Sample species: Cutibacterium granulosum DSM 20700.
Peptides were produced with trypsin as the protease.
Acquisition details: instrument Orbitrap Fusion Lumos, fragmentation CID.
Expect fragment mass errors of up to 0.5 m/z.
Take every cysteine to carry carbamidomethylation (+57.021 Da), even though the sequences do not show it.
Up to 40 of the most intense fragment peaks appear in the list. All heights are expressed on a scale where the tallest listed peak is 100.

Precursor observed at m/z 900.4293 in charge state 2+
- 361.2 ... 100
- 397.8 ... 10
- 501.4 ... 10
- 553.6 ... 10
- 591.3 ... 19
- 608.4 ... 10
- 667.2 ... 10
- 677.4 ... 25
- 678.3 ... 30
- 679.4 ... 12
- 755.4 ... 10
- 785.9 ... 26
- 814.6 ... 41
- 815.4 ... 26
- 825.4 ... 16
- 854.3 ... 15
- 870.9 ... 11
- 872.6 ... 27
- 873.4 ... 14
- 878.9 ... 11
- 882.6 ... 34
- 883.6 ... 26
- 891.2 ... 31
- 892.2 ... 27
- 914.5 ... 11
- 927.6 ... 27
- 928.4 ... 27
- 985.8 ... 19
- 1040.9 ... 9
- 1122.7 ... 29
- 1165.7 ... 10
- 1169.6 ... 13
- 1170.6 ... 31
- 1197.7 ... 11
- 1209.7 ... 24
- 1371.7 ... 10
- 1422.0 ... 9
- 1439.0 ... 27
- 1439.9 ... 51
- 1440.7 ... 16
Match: MVAQAEEILHSNDWR selected as M+1
Confidence in the match: 0.60
Not ruled out: MVAQAEEILHSN[Deamidated]DWR (0.30)
Either deamidation, or the instrument picked a heavier isotope.
Measured neutral mass: 1798.844 Da (M+1 peak)
Explained peaks (first sequence):
- 361.2 ... 100 <y2+>
- 397.8 ... 10 <unknown>
- 501.4 ... 10 <b5+>
- 553.6 ... 10 <unknown>
- 591.3 ... 19 <unknown>
- 608.4 ... 10 <unknown>
- 667.2 ... 10 <unknown>
- 677.4 ... 25 <y5+>
- 678.3 ... 30 <unknown>
- 679.4 ... 12 <unknown>
- 755.4 ... 10 <unknown>
- 785.9 ... 26 <unknown>
- 814.6 ... 41 <y6+>
- 815.4 ... 26 <y6+ iso1>
- 825.4 ... 16 <unknown>
- 854.3 ... 15 <unknown>
- 870.9 ... 11 <unknown>
- 872.6 ... 27 <b8+>
- 873.4 ... 14 <b8+ iso1>
- 878.9 ... 11 <unknown>
- 882.6 ... 34 <unknown>
- 883.6 ... 26 <unknown>
- 891.2 ... 31 <p-H2O++>
- 892.2 ... 27 <unknown>
- 914.5 ... 11 <unknown>
- 927.6 ... 27 <y7+>
- 928.4 ... 27 <unknown>
- 985.8 ... 19 <b9+>
- 1040.9 ... 9 <y8+>
- 1122.7 ... 29 <b10+>
- 1165.7 ... 10 <unknown>
- 1169.6 ... 13 <y9+>
- 1170.6 ... 31 <unknown>
- 1197.7 ... 11 <unknown>
- 1209.7 ... 24 <b11+>
- 1371.7 ... 10 <unknown>
- 1422.0 ... 9 <unknown>
- 1439.0 ... 27 <b13+>
- 1439.9 ... 51 <unknown>
- 1440.7 ... 16 <unknown>